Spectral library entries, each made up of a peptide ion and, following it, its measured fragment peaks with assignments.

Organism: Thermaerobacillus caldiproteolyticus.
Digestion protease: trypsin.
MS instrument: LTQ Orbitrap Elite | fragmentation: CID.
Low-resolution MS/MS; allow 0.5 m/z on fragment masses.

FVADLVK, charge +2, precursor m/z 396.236
    (645.42,2)
    (644.40,4) "y6"
    (559.40,1)
    (547.35,4) "b5 M+1"
    (546.33,25) "b5"
    (545.33,100) "y5"
    (474.36,3) "y4"
    (386.44,1)
    (378.19,1)
    (368.18,1)
    (359.22,2) "y3"
    (248.02,2)
    (247.09,28) "b2"
    (244.11,1)
    (243.06,1)
    (220.04,5)
    (219.11,47) "a2"
    (120.03,7)
Reliability: 99%

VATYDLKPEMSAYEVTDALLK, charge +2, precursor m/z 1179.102
    (1915.13,6) "b17 M+1"
    (1914.11,6) "b17"
    (1808.99,4)
    (1695.91,8) "y15 M+1"
    (1694.98,11) "y15"
    (1598.89,4) "b14"
    (1568.78,31)
    (1567.73,79) "y14 M+1"
    (1566.75,100) "y14"
    (1548.89,5) "y14-H2O"
    (1469.65,4)
    (1340.72,4) "y12"
    (1210.73,5) "y11 M+1"
    (1209.61,13) "y11"
    (1162.72,4)
    (1161.63,12)
    (1160.53,9)
    (1148.51,5) "b10"
    (1135.60,20)
    (1134.66,36)
    (1123.42,5)
    (1050.75,11)
    (1049.55,9) "b19++"
    (1031.66,8)
    (1004.57,6)
    (1003.59,9)
    (905.34,9)
    (888.51,4)
    (885.47,6)
    (884.55,18)
    (663.37,7) "b6"
    (646.36,5) "b6-H2O M+1"
    (645.33,9) "b6-H2O"
    (550.30,4) "b5"
    (532.37,4) "b5-H2O"
    (486.12,4)
    (482.29,5)
    (451.18,9)
    (444.27,5) "y4"
    (380.12,5)
Reliability: 99%

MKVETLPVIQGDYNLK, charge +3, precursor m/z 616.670
    (1012.64,10) "b9 M+1"
    (1011.64,13) "b9"
    (950.48,10) "y8"
    (899.49,22) "b8 M+1"
    (898.51,51) "b8"
    (851.71,7) "b15++"
    (838.46,17) "y7 M+1"
    (837.45,45) "y7"
    (820.56,7) "y7-NH3"
    (818.10,9)
    (795.31,8)
    (752.47,8)
    (711.37,7)
    (710.38,38) "y6 M+1"
    (709.39,100) "y6"
    (703.43,11) "b6 M+1"
    (702.43,40) "b6"
    (688.47,10)
    (652.31,12) "y5"
    (608.01,14)
    (599.10,9) "b11++"
    (589.58,10)
    (581.37,7)
    (574.02,58) "y10++"
    (570.70,42) "b10++"
    (561.79,23)
    (556.54,8)
    (537.43,7) "y4"
    (525.24,34) "y9++"
    (524.13,11)
    (523.24,7)
    (506.49,29) "b9++"
    (497.27,9)
    (493.29,7)
    (492.32,14)
    (475.88,39) "y8++"
    (449.84,9) "b8++"
    (438.26,9)
    (419.18,15) "y7++"
    (410.34,16)
Reliability: 99%

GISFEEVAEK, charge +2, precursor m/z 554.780
    (963.50,3) "b9 M+1"
    (962.40,6) "b9"
    (939.40,20) "y8 M+1"
    (938.39,55) "y8"
    (892.37,7)
    (891.32,17)
    (877.41,3)
    (852.39,5) "y7 M+1"
    (851.39,13) "y7"
    (833.39,4)
    (763.34,3) "b7 M+1"
    (762.38,7) "b7"
    (728.46,4)
    (705.29,5) "y6 M+1"
    (704.31,17) "y6"
    (644.07,19)
    (643.47,5)
    (628.35,3)
    (615.38,6)
    (575.27,9) "y5"
    (545.96,42) "precursor-H2O++"
    (545.23,23)
    (537.19,6)
    (536.26,6)
    (534.52,5)
    (520.70,3)
    (505.75,6)
    (487.31,3)
    (475.55,3)
    (469.85,100) "y8++"
    (468.67,6)
    (461.25,5)
    (460.55,5)
    (446.24,5) "y4"
    (387.21,5) "b4-H2O"
    (347.13,7) "y3"
    (276.10,4) "y2"
    (258.03,6)
    (218.04,6)
    (171.00,4) "b2"
Reliability: 99%

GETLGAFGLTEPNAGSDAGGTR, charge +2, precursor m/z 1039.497
    (1678.03,6)
    (1621.88,4)
    (1550.68,6) "y16 M+1"
    (1549.77,16) "y16"
    (1404.64,6)
    (1403.68,21) "y15 M+1"
    (1402.71,31) "y15"
    (1384.61,4) "y15-H2O"
    (1345.64,9) "y14"
    (1234.68,5)
    (1233.53,22) "y13 M+1"
    (1232.54,41) "y13"
    (1132.51,14) "y12 M+1"
    (1131.50,24) "y12"
    (1113.52,5) "y12-H2O"
    (1077.56,7) "b11 M+1"
    (1076.47,9) "b11"
    (1059.55,10) "b11-H2O M+1"
    (1058.49,16) "b11-H2O"
    (1022.01,26)
    (1017.73,7)
    (1004.46,12)
    (1003.45,48) "y11 M+1"
    (1002.44,100) "y11"
    (984.61,5)
    (947.44,6) "b10"
    (946.67,6) "y20++"
    (930.46,6)
    (929.49,11) "b10-H2O"
    (896.29,4)
    (846.43,9) "b9"
    (829.39,5)
    (828.38,16) "b9-H2O"
    (810.41,5)
    (720.31,11) "y8"
    (715.36,4) "b8-H2O"
    (658.39,7) "b7-H2O"
    (512.27,4)
    (511.20,4) "b6-H2O"
    (461.45,5)
Reliability: 99%